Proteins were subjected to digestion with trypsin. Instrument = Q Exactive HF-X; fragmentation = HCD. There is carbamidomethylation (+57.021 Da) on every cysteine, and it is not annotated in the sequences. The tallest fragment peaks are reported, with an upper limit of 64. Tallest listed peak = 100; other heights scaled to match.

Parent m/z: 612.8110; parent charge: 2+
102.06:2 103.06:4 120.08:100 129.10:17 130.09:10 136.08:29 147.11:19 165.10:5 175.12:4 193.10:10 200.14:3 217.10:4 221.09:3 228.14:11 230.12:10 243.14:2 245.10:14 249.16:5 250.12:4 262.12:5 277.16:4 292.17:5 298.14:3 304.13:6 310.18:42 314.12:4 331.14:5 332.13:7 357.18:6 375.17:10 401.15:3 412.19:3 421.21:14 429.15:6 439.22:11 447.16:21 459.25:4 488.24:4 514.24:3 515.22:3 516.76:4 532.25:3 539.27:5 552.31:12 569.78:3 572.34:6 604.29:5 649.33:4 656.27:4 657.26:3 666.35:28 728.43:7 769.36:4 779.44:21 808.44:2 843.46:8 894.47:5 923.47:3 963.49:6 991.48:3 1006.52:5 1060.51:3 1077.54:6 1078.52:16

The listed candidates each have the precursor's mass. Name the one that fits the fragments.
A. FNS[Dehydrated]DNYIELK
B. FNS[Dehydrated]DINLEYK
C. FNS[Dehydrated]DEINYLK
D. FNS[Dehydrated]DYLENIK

Result: B, FNS[Dehydrated]DINLEYK. Matched ions (b and y): 8 for A, 12 for B, 8 for C and 8 for D.

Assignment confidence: probable
Marked peaks:
147.11  y1 +K
310.18  y2 +Y
439.22  y3 +E
552.31  y4 +L
666.35  y5 +N
779.44  y6 +I
894.47  y7 +D
963.49  y8 +S[Dehydrated]
1077.54  y9 +N
539.27  y9++
262.12  b2 +FN
331.14  b3 +S[Dehydrated]
129.10  y1-H2O
130.09  y1-NH3
292.17  y2-H2O
421.21  y3-H2O
649.33  y5-NH3
1060.51  y9-NH3
245.10  b2-NH3
314.12  b3-NH3
429.15  b4-NH3
656.27  b6-NH3
769.36  b7-NH3
604.29  prec-NH3++
200.14  IN-CO internal
228.14  IN internal
243.14  LE internal
298.14  S[Dehydrated]DI internal
357.18  NLE internal
412.19  NS[Dehydrated]DI internal
102.06  Imm-E
120.08  Imm-F
136.08  Imm-Y